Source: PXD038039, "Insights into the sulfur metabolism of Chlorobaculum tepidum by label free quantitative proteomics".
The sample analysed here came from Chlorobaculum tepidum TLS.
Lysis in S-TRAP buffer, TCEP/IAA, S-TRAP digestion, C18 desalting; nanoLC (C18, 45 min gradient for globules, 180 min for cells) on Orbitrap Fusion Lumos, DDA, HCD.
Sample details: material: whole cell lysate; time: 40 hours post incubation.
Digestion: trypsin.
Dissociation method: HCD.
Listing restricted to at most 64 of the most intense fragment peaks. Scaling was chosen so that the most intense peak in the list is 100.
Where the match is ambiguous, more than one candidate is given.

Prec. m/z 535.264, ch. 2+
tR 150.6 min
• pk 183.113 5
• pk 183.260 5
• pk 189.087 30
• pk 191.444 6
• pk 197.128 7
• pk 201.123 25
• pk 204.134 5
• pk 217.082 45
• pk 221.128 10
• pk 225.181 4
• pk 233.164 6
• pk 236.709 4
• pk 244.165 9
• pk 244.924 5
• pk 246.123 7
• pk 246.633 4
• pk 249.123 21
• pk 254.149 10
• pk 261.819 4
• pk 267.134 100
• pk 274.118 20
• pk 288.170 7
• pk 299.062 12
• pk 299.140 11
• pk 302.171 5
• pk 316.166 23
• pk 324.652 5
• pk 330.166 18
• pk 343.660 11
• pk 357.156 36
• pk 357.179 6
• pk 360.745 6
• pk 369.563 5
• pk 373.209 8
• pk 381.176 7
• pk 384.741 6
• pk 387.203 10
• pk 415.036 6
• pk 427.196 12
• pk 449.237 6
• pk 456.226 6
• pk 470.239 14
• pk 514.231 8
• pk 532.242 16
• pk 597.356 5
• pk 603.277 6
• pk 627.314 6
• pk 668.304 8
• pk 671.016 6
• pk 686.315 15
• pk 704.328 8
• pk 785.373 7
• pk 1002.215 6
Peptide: SELW[Oxidation]ATVTF
Confidence: very likely, 90%
Also possible: none close
Modifications: oxidation on W4; Elemental formula: C50H72N10O16; Theoretical neutral mass: 1068.5128 Da; Share of listed intensity explained: 60%; Source protein: Uncharacterized protein (CT1804, Q8KBI3); Protein positions: 378-386; Taxon: Chlorobaculum tepidum; Precursor neutral mass: 1068.513 Da
Labelled peaks: {"267.134": "y2", "217.082": "b2", "189.087": "a2", "201.123": "int. TV", "316.166": "int. LW[Oxidation]", "249.123": "y2-H2O", "274.118": "int. W[Oxidation]A", "330.166": "b3", "532.242": "b4", "686.315": "b6-H2O", "387.203": "int. LW[Oxidation]A", "514.231": "b4-H2O", "704.328": "b6", "373.209": "int. ATVT", "288.170": "int. LW[Oxidation]-CO", "246.123": "int. W[Oxidation]A-CO", "449.237": "y4-H2O", "603.277": "b5", "183.113": "int. TV-H2O", "302.171": "a3"}